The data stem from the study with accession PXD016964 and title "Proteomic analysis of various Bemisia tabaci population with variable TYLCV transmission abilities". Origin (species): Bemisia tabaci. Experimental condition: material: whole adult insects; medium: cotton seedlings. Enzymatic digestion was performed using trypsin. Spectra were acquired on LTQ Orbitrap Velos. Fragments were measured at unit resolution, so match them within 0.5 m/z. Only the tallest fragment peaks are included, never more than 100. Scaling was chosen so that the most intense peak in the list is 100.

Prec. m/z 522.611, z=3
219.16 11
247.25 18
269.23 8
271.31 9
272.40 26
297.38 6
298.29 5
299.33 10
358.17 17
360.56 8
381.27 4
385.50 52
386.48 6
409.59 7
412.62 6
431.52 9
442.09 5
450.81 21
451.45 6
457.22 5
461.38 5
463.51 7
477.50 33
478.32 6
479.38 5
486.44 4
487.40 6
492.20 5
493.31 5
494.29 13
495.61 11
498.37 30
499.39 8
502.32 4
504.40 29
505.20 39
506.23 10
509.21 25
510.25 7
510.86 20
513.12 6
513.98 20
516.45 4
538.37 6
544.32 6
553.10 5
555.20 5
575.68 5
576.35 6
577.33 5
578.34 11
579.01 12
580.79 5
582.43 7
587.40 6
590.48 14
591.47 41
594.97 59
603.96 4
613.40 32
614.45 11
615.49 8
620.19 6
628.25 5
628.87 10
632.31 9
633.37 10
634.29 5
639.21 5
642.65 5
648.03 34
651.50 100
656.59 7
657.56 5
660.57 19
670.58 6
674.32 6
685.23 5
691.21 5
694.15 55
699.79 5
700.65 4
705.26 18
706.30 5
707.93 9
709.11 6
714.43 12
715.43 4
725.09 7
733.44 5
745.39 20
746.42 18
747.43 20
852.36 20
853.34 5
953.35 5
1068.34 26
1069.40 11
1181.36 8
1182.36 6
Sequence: VFITDEFTDLLPR - 99%
Matched intensity: 49%
Bond coverage: 10 of 12
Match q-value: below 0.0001
From protein: Heat shock protein 83 (BEMITA_LOCUS7799, A0A7S5HG21)
Position in protein: 421-433
Species: Bemisia tabaci
Precursor neutral mass: 1564.811 Da
Order taken from the database: V1-F2, P12-R13
Marked peaks:
272.40,y2 +PR
385.50,y3 +L
498.37,y4 +L
613.40,y5 +D
714.43,y6 +T
358.17,y6^2
431.52,y7^2 +F
495.61,y8^2 +E
603.96,y10^2 +TD
660.57,y11^2 +I
247.25,b2 +VF
461.38,b4 +IT
576.35,b5 +D
705.26,b6 +E
852.36,b7 +F
953.35,b8 +T
477.50,b8^2
1068.34,b9 +D
591.47,b10^2 +L
648.03,b11^2 +L
594.97,y10-H2O^2
651.50,y11-H2O^2
219.16,a2
386.48,y3+i
499.39,y4+i
614.45,y5+i
706.30,b6+i
715.43,y6+i
853.34,b7+i
1069.40,b9+i